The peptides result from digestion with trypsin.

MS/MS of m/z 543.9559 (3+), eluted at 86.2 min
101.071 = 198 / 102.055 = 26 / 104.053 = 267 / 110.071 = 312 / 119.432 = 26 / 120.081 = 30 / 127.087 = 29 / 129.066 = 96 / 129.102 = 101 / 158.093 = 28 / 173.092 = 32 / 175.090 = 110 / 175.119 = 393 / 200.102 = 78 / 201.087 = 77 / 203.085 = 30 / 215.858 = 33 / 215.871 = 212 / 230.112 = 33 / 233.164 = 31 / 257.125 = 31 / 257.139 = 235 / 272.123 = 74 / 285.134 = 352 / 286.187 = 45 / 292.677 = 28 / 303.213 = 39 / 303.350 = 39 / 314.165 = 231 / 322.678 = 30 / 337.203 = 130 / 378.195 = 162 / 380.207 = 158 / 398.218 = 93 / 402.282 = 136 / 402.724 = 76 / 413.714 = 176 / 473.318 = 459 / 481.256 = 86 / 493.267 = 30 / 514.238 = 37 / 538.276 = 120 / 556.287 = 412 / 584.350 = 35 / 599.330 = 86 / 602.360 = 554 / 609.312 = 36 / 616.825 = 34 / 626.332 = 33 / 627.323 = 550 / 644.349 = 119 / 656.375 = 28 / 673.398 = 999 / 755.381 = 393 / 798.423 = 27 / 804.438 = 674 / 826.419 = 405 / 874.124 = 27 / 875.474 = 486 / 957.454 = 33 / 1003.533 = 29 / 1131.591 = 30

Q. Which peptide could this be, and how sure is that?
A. HFITGAQAMAEAVKR
Match confidence: very strong

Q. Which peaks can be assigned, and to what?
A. Imm-Q at 101.071, Imm-E at 102.055, Imm-M at 104.053, Imm-H at 110.071, Imm-F at 120.081, internal GA at 129.066, y1-NH3 at 158.093, internal AE-CO at 173.092, internal AM-CO at 175.090, y1 at 175.119, internal AQ at 200.102, internal AE at 201.087, internal AM at 203.085, internal TGA at 230.112, internal GAQ at 257.125, a2 at 257.139, internal AEA at 272.123, b2 at 285.134, y2-NH3 at 286.187, y5-H2O++ at 292.677, y2 at 303.213, b6++ at 314.165, y6++ at 337.203, b7++ at 378.195, b3-H2O at 380.207, b3 at 398.218, y3 at 402.282, y7++ at 402.724, b8++ at 413.714, y4 at 473.318, b4-H2O at 481.256, y9-H2O++ at 493.267, precursor-NH3+++ at 538.276, b5 at 556.287, y5-H2O at 584.350, a6 at 599.330, y5 at 602.360, b6-H2O at 609.312, y12++ at 616.825, b6 at 627.323, y6-NH3 at 656.375, y6 at 673.398, b7 at 755.381, a8 at 798.423, y7 at 804.438, b8 at 826.419, y8 at 875.474, b9 at 957.454, y9 at 1003.533, y11 at 1131.591

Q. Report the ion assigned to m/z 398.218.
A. The ion at m/z 398.218 is b3, corresponding to the first 3 residues (HFI), charge 1+.